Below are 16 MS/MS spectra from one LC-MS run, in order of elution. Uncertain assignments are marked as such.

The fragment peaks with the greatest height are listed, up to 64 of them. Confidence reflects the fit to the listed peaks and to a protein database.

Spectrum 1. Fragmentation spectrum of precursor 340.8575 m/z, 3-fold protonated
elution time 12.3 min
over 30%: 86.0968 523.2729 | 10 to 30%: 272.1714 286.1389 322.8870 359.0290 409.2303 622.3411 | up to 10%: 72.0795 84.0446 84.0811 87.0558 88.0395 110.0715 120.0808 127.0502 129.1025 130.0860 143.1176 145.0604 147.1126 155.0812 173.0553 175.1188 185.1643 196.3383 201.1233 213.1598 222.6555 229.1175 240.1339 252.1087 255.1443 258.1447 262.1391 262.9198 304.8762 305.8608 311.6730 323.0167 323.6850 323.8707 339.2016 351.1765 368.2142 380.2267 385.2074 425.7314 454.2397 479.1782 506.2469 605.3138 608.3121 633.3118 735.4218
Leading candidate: LGDLRFGDK
P(correct): 90%
Not ruled out: none
Peak labels: 86.10 (imm L/I), 622.34 (y5), 286.14 (b3), 120.08 (imm F), 735.42 (y6), 129.10 (y1-H2O), 311.67 (y5(2+)), 368.21 (y6(2+)), 147.11 (y1), 173.06 (internal GD), 84.08 (imm K-NH3), 258.14 (a3), 143.12 (a2), 130.09 (y1-NH3), 145.06 (internal GD-CO), 605.31 (y5-NH3), 262.14 (y2), 454.24 (y8(2+)), 88.04 (imm D), 425.73 (y7(2+))

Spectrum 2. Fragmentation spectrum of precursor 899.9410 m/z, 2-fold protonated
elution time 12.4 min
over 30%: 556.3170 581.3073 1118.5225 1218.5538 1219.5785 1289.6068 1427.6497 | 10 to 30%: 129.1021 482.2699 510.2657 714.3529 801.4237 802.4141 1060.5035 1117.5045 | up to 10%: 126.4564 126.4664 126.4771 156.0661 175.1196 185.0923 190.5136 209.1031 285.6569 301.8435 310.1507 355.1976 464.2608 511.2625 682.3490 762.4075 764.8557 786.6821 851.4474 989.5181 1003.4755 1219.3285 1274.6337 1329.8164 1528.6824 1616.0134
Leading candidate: GLTTHATGGSN[+0.9840]SSAPAGGVR
P(correct): 75%
Not ruled out: none
Peak labels: 1289.61 (y15), 581.31 (b6), 1218.55 (y14), 556.32 (y6), 1117.50 (y13), 482.27 (a5), 1060.50 (y12), 510.27 (b5), 801.42 (y9), 175.12 (y1), 209.10 (internal HA), 1003.48 (y11), 682.35 (b7), 355.20 (b4-H2O), 310.15 (internal THA)

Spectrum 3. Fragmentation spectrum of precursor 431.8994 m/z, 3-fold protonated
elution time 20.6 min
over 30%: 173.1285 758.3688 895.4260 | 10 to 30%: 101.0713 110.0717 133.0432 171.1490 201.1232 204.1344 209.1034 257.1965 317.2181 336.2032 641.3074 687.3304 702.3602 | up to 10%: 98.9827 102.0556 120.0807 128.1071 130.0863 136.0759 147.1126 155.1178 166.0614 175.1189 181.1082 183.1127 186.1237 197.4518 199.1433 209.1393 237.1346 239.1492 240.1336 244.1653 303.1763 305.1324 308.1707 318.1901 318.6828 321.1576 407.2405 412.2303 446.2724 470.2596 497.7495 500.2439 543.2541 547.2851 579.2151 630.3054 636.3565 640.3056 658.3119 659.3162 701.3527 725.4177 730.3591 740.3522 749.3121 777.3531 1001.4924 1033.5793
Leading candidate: TVVVHAGTD[-18.0106]DLGK
P(correct): 40%
Not ruled out: TVVVHAGTDD[-18.0106]LGK (40%); TVVVHAGT[-18.0106]DDLGK (5%)
Peak labels for the first candidate: 173.13 (a2), 895.43 (y9), 758.37 (y8), 110.07 (imm H), 687.33 (y7), 336.20 (internal VVH), 201.12 (b2), 171.15 (internal VV-CO), 204.13 (y2), 317.22 (y3), 209.10 (internal HA), 547.29 (y11(2+)), 147.11 (y1), 237.13 (internal VH), 497.75 (y10(2+)), 130.09 (y1-NH3), 199.14 (internal VV), 630.31 (y6), 181.11 (internal HA-CO), 407.24 (internal VVHA), 186.12 (y2-H2O), 183.11 (b2-H2O), 740.35 (y8-H2O), 209.14 (internal VH-CO), 308.17 (internal VHA)

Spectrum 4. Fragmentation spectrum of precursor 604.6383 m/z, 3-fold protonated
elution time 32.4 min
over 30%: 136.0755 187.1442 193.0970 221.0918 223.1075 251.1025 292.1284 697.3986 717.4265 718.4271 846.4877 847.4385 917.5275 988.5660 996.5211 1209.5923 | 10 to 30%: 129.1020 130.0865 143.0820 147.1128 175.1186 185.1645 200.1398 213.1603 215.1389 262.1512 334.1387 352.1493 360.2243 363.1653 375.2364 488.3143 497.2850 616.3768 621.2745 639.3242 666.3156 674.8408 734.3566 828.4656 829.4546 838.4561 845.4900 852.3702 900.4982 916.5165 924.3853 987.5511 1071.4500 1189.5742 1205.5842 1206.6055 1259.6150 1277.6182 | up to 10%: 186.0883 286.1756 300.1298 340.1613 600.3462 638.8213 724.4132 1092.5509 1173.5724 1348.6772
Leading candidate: SYTLAAN[-17.0265]NGVNNLHGGVK
P(correct): 35%
Not ruled out: SYTLAANN[-17.0265]GVNNLHGGVK (35%)
Peak labels for the first candidate: 223.11 (a2), 136.08 (imm Y), 251.10 (b2), 129.10 (y1-H2O), 334.14 (b3-H2O), 360.22 (y4), 497.29 (y5), 838.46 (y8), 352.15 (b3), 147.11 (y1), 1259.62 (y13-NH3), 130.09 (y1-NH3), 1205.58 (y12), 724.41 (y7), 638.82 (y13(2+)), 286.18 (y3-NH3)

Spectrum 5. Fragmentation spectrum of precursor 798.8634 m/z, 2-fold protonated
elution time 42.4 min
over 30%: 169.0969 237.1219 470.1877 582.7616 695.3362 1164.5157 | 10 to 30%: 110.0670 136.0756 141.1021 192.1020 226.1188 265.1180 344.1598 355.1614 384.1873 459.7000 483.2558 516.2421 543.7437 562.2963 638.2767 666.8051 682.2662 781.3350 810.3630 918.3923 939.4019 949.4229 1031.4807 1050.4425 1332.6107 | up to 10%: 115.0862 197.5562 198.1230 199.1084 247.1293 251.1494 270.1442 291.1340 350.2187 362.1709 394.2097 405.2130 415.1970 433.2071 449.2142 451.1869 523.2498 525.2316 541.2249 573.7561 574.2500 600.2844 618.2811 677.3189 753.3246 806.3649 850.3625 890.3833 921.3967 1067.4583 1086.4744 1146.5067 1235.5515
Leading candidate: YTPAPQEDPDVHLD
P(correct): 99%
Not ruled out: none
Peak labels: 1164.52 (y10), 582.76 (y10(2+)), 695.34 (y6), 470.19 (internal PQED), 169.10 (internal PA), 237.12 (a2), 384.19 (y3), 483.26 (y4), 666.81 (y12(2+)), 1332.61 (y12), 226.12 (internal PQ), 141.10 (internal PA-CO), 265.12 (b2), 682.27 (internal PQEDPD), 939.40 (y8), 810.36 (y7), 344.16 (b3-H2O), 638.28 (internal PAPQED), 136.08 (imm Y), 355.16 (internal PQE), 1050.44 (y9-NH3), 562.30 (internal PDVHL), 1235.55 (y11), 449.21 (internal PDVH), 1067.46 (y9), 574.25 (y10-NH3(2+)), 433.21 (b4), 618.28 (y11(2+)), 251.15 (internal HL), 350.22 (internal VHL), 270.14 (internal TPA), 525.23 (y9-H2O(2+)), 921.40 (y8-H2O), 405.21 (a4), 677.32 (y6-H2O), 415.20 (b4-H2O), 1146.51 (y10-H2O), 573.76 (y10-H2O(2+)), 247.13 (y2), 362.17 (b3), 523.25 (internal PAPQE), 199.11 (internal TP), 198.12 (internal PQ-CO), 394.21 (internal PAPQ)

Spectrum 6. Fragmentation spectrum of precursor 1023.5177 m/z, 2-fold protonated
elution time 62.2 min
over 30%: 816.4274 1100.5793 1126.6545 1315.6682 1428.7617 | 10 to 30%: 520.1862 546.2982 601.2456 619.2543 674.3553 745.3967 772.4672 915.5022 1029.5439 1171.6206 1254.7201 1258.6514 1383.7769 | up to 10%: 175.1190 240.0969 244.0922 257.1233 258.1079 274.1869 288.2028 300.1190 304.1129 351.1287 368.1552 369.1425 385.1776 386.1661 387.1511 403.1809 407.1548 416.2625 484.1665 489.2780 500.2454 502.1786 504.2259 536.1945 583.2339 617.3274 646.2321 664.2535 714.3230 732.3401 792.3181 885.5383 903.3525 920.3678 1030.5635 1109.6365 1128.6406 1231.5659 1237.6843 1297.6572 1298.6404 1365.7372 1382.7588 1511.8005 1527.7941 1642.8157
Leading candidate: SSTMEQQQSGIPVSIQRVA
P(correct): 90%
Not ruled out: none
Peak labels: 1126.65 (y11), 1254.72 (y12), 772.47 (y7), 792.32 (b7), 920.37 (b8), 407.15 (b4), 1382.76 (y13), 664.25 (b6), 368.16 (internal EQQ-H2O), 1237.68 (y12-NH3), 536.19 (b5), 1109.64 (y11-NH3), 385.18 (internal QQQ), 903.35 (b8-NH3), 1365.74 (y13-NH3), 258.11 (b3-H2O), 646.23 (b6-H2O), 386.17 (internal EQQ)

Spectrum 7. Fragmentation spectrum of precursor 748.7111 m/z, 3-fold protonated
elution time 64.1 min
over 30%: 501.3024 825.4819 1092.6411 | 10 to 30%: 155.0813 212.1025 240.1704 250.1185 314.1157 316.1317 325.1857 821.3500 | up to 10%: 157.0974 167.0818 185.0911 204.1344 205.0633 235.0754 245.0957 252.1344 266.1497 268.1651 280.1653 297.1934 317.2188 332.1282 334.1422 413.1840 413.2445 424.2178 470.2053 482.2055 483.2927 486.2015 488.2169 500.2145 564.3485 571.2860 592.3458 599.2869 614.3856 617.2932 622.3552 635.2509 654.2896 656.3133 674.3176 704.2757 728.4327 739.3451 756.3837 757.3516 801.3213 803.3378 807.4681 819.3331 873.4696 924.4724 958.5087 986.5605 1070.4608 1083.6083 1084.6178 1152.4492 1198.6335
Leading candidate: VSM[+15.9949]PSVSMPSMPGIPNIPSIGK as its M+2 isotope
P(correct): 90%
Not ruled out: none
Peak labels: 825.48 (y8), 501.30 (y5), 1092.64 (y11), 155.08 (internal PG), 212.10 (internal PN), 314.12 (internal SM[+15.9949]P-H2O), 316.13 (b3-H2O), 325.19 (internal IPN), 592.35 (internal PGIPNI), 599.29 (b6-H2O), 332.13 (internal SM[+15.9949]P), 614.39 (y6), 204.13 (y2), 268.17 (internal PGI), 167.08 (internal PS-H2O), 185.09 (internal PS), 245.10 (internal M[+15.9949]P), 413.18 (b4-H2O), 500.21 (b5-H2O), 622.36 (internal PNIPSI), 483.29 (y5-H2O), 617.29 (b6), 334.14 (b3), 413.24 (y8(2+)), 157.10 (internal PS-CO), 807.47 (y8-H2O), 728.43 (y7), 235.08 (internal SM[+15.9949]), 317.22 (y3), 470.21 (internal PSMPG)

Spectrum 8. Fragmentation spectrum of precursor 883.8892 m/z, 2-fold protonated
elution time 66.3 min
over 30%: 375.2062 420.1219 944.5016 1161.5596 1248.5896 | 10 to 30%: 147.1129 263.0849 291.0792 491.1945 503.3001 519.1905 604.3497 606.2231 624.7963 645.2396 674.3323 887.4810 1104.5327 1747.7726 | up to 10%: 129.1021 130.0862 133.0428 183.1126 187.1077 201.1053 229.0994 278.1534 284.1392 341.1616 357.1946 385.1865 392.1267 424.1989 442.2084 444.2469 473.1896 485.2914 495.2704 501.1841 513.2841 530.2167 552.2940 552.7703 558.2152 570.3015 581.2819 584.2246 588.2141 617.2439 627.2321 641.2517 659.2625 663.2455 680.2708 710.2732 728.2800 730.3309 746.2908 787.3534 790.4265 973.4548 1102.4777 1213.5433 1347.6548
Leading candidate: C[+39.9949]FEVSGC[+57.0215]GPWTKPMK
P(correct): 75%
Not ruled out: none
Peak labels: 1248.59 (y11), 420.12 (b3), 375.21 (y3), 1161.56 (y10), 944.50 (y8), 263.08 (a2), 624.80 (y11(2+)), 291.08 (b2), 519.19 (b4), 503.30 (y4), 887.48 (y7), 674.33 (y12(2+)), 606.22 (b5), 1104.53 (y9), 604.35 (y5), 147.11 (y1), 645.24 (b6-H2O), 491.19 (a4), 1347.65 (y12), 392.13 (a3), 581.28 (y10(2+)), 442.21 (internal GPWT), 129.10 (y1-H2O), 229.10 (internal PM), 513.28 (internal PWTK), 552.77 (y9(2+)), 130.09 (y1-NH3), 588.21 (b5-H2O), 201.11 (internal PM-CO), 341.16 (internal GPW), 278.15 (y2), 187.11 (internal VS), 284.14 (internal PW), 357.19 (y3-H2O), 501.18 (b4-H2O), 485.29 (y4-H2O), 385.19 (internal PWT), 133.04 (imm C(cam)), 790.43 (y6), 663.25 (b6), 444.25 (y7(2+))

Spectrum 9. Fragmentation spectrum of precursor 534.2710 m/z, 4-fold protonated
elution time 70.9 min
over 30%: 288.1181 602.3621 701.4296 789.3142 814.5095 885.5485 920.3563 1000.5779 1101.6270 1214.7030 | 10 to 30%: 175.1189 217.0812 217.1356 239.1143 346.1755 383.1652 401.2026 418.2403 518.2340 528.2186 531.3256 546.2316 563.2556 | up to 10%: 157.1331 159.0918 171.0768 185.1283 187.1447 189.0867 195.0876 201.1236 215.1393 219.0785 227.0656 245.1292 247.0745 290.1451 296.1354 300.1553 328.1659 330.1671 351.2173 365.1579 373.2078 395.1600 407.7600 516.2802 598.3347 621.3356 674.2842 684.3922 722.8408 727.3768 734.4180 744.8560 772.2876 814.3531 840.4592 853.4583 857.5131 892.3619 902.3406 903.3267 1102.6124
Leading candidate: THGSYQDMITDAIVALKDR
P(correct): 99%
Not ruled out: none
Peak labels: 701.43 (y6), 1101.63 (y10), 789.31 (b7), 602.36 (y5), 1000.58 (y9), 885.55 (y8), 288.12 (internal TDA), 1214.70 (y11), 920.36 (b8), 814.51 (y7), 531.33 (y4), 217.08 (internal TD), 239.11 (b2), 546.23 (b5), 401.20 (internal ITDA), 175.12 (y1), 518.23 (a5), 217.14 (internal MI-CO), 383.17 (b4), 418.24 (y3), 528.22 (b5-H2O), 247.07 (internal DM), 674.28 (b6), 245.13 (internal MI), 351.22 (y6(2+)), 219.08 (internal DM-CO), 157.13 (internal AI-CO), 187.14 (internal IT-CO), 395.16 (b7(2+)), 772.29 (b7-NH3), 407.76 (y7(2+)), 300.16 (internal DAI), 903.33 (b8-NH3), 185.13 (internal AI), 195.09 (internal HG), 365.16 (b4-H2O), 215.14 (internal IT), 902.34 (b8-H2O), 330.17 (internal ITD), 296.14 (b3), 290.15 (y2), 892.36 (a8), 189.09 (internal TD-CO)

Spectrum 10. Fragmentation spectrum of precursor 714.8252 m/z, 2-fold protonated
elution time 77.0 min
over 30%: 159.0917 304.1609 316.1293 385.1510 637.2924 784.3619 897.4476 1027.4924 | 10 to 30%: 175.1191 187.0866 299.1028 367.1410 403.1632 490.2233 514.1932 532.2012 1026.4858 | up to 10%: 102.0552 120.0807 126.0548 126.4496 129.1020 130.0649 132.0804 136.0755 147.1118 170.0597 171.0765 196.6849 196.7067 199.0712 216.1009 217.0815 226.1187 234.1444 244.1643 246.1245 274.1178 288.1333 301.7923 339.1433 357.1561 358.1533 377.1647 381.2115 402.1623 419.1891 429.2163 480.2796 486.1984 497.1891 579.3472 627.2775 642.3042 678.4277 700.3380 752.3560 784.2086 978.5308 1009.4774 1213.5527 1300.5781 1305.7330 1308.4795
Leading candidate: ESWEIFFADER
P(correct): 99%
Not ruled out: none
Peak labels: 784.36 (y6), 159.09 (imm W), 304.16 (y2), 897.45 (y7), 637.29 (y5), 385.15 (b3-H2O), 316.13 (internal WE), 514.19 (b4-H2O), 175.12 (y1), 490.22 (y4), 1026.49 (y8), 532.20 (b4), 403.16 (b3), 1009.48 (y8-NH3), 199.07 (b2-H2O), 274.12 (internal SW), 419.19 (y3), 102.06 (a1), 120.08 (imm F), 288.13 (internal WE-CO), 627.28 (b5-H2O), 217.08 (b2), 246.12 (internal SW-CO), 402.16 (y3-NH3)

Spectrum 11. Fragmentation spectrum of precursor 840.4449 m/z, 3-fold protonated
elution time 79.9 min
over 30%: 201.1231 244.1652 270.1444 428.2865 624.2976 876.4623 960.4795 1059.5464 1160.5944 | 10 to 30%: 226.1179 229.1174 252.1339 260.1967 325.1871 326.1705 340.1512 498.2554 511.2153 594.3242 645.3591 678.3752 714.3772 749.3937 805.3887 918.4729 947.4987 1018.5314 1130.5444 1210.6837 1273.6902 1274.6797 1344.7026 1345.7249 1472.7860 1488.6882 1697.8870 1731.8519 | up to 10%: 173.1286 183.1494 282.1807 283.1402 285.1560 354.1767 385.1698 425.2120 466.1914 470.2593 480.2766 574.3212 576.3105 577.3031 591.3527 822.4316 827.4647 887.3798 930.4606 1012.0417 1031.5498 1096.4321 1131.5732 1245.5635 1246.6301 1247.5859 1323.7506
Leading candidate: DLPATPINPQGAALTVN[-17.0265]GQSYPAIK
P(correct): 60%
Not ruled out: DLPATPINPQGAALTVNGQ[-17.0265]SYPAIK (10%)
Peak labels for the first candidate: 428.29 (y4), 1160.59 (y11), 1059.55 (y10), 960.48 (y9), 270.14 (internal PAT), 201.12 (a2), 594.32 (internal PATPIN), 678.38 (y6), 1273.69 (y12), 498.26 (b5), 1697.89 (y17), 325.19 (internal PIN), 1472.79 (y15), 326.17 (b3), 252.13 (internal PAT-H2O), 226.12 (internal PQ), 260.20 (y2), 1344.70 (y13), 229.12 (b2), 591.35 (y5), 574.32 (y5-NH3), 822.43 (b8), 425.21 (internal PQGAA), 577.30 (b6-H2O), 282.18 (internal LPA), 354.18 (internal PQGA), 1246.63 (b13), 470.26 (a5), 283.14 (internal PQG)

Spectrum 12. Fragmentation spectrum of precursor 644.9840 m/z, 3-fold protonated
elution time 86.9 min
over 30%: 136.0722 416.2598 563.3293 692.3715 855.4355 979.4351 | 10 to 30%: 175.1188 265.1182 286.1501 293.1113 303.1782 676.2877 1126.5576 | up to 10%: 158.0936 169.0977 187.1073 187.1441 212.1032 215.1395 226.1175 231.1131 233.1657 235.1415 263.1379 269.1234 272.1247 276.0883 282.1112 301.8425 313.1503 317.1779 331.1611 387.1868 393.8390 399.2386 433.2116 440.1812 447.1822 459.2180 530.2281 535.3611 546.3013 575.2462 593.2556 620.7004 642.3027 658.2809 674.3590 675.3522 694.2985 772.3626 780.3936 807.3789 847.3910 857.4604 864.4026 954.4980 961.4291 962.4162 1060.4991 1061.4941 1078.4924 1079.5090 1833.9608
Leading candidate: FN[+0.9840]TTQTIGDVYEFIQR
P(correct): 95%
Not ruled out: none
Peak labels: 563.33 (y4), 855.44 (y6), 692.37 (y5), 979.44 (b9), 416.26 (y3), 293.11 (internal YE), 175.12 (y1), 303.18 (y2), 1126.56 (y9), 676.29 (b6-H2O), 286.15 (y2-NH3), 265.12 (internal YE-CO), 674.36 (y5-H2O), 694.30 (b6), 1078.49 (b10), 1061.49 (b10-NH3), 187.14 (internal TI-CO), 954.50 (y7), 675.35 (y5-NH3), 387.19 (internal TIGD), 807.38 (b7), 593.26 (b5), 235.14 (internal VY-CO), 575.25 (b5-H2O), 313.15 (internal TTQ-H2O), 961.43 (b9-H2O), 847.39 (b8-NH3), 1060.50 (b10-H2O), 215.14 (internal TI), 962.42 (b9-NH3), 331.16 (internal TTQ), 864.40 (b8), 447.18 (b4-H2O), 440.18 (internal YEF), 546.30 (y4-NH3), 399.24 (y3-NH3), 158.09 (y1-NH3), 272.12 (internal GDV), 263.14 (internal VY)

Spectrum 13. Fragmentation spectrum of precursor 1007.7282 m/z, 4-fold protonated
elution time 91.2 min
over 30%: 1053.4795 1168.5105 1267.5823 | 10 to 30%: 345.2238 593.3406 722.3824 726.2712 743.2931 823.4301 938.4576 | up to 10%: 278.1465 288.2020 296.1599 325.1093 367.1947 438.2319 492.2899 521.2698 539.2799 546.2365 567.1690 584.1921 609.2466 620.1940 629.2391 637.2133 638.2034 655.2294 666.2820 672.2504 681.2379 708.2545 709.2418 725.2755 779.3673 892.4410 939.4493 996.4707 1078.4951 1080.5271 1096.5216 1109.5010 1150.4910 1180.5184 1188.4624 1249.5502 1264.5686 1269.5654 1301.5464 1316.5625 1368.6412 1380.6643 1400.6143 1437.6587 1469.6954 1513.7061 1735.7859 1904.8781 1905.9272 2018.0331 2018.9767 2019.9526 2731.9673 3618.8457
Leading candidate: NNN[+0.9840]GEAAAPPTAATTTSWIIHQDDLGLVDDDTETFGIR
P(correct): 70%
Not ruled out: NN[+0.9840]NGEAAAPPTAATTTSWIIHQDDLGLVDDDTETFGIR (15%); N[+0.9840]NNGEAAAPPTAATTTSWIIHQDDLGLVDDDTETFGIR (5%)
Peak labels for the first candidate: 1168.51 (y10), 1267.58 (y11), 1053.48 (y9), 726.27 (b8-NH3), 823.43 (y7), 593.34 (y5), 743.29 (b8), 938.46 (y8), 345.22 (y3), 722.38 (y6), 1150.49 (y10-H2O), 492.29 (y4), 438.23 (internal PPTAA), 655.23 (b7-NH3), 1380.66 (y12), 296.16 (internal PPT), 1180.52 (b13), 672.25 (b7), 367.19 (internal APPT), 725.28 (b8-H2O), 288.20 (y2), 539.28 (internal PPTAAT), 584.19 (b6-NH3)

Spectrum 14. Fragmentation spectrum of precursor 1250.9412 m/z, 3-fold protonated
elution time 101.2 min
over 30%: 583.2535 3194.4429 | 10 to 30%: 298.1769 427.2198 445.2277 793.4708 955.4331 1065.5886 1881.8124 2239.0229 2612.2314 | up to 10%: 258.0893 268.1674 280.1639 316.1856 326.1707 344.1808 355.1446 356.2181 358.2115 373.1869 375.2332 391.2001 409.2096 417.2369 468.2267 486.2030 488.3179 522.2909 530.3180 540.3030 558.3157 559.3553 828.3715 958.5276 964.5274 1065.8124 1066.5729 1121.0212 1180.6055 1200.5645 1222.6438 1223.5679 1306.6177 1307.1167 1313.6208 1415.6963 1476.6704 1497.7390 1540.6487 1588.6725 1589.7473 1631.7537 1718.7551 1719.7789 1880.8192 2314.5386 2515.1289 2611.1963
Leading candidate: TTIELPPC[+57.0215]LDPFQPFIYSGC[+57.0215]YADTGNPHALSLR
P(correct): 90%
Not ruled out: none
Peak labels: 583.25 (internal PPC[+57.0215]LD), 445.23 (b4), 793.47 (y7), 298.18 (b3-H2O), 1065.59 (y10), 427.22 (b4-H2O), 559.36 (y5), 1631.75 (y15), 540.30 (b5-H2O), 1180.61 (y11), 486.20 (internal PC[+57.0215]LD), 375.23 (y3), 488.32 (y4), 964.53 (y9), 373.19 (internal PFQ), 344.18 (internal TIE), 355.14 (internal PPC[+57.0215]), 468.23 (internal LPPC[+57.0215]), 316.19 (b3), 326.17 (internal LDP), 530.32 (a5), 356.22 (internal IEL), 358.21 (y3-NH3), 558.32 (b5)

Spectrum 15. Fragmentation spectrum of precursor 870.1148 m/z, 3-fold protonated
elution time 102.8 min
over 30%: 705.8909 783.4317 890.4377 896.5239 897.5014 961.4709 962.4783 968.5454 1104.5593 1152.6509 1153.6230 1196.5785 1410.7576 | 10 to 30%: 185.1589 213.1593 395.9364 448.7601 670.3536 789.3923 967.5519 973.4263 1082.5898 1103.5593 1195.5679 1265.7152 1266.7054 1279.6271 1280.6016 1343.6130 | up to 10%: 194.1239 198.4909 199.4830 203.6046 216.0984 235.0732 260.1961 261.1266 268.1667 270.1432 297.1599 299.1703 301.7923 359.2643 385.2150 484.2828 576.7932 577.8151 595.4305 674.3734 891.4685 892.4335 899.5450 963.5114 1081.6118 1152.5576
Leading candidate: RVEVGEILAN[+0.9840]ALM[+15.9949]SFATDDAEVLK
P(correct): 90%
Not ruled out: none
Peak labels: 1153.62 (b11), 890.44 (y8), 783.43 (b7), 896.52 (b8), 961.47 (y9), 670.35 (b6), 1195.57 (y11), 789.39 (y7), 1266.71 (b12), 1082.59 (b10), 967.55 (b9), 448.76 (b8(2+)), 213.16 (internal VL), 1103.56 (y21-H2O(2+)), 261.13 (internal LM[+15.9949]), 484.28 (b4), 674.37 (y6), 260.20 (y2), 235.07 (internal M[+15.9949]S), 385.22 (b3), 359.26 (y3)

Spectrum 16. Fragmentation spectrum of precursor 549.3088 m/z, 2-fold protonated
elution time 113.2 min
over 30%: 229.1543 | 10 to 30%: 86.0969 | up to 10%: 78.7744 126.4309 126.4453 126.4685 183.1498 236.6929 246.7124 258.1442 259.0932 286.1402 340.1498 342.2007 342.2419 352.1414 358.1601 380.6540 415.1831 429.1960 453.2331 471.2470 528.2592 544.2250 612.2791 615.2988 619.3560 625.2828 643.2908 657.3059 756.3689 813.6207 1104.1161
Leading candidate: DGIEEVLLPL
P(correct): 99%
Not ruled out: none
Peak labels: 229.15 (y2), 86.10 (imm L/I), 643.29 (b6), 358.16 (internal EEV), 286.14 (b3), 544.23 (b5), 259.09 (internal EE), 615.30 (a6), 625.28 (b6-H2O), 756.37 (b7), 471.25 (internal IEEV), 415.18 (b4), 340.15 (internal EEV-H2O), 429.20 (internal GIEE), 342.24 (y3), 258.14 (a3), 342.20 (internal EVL)

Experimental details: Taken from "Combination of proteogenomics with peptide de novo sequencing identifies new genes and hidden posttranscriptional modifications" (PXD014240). Sample: Sordaria macrospora. Sample details: strain: R19027 (wild type); genotype: wild type; genome: PRJNA391581; material: mycelium; time: 7 days; medium: BMM liquid medium; method: trypsin digestion, pH 8. The enzyme used for digestion was trypsin.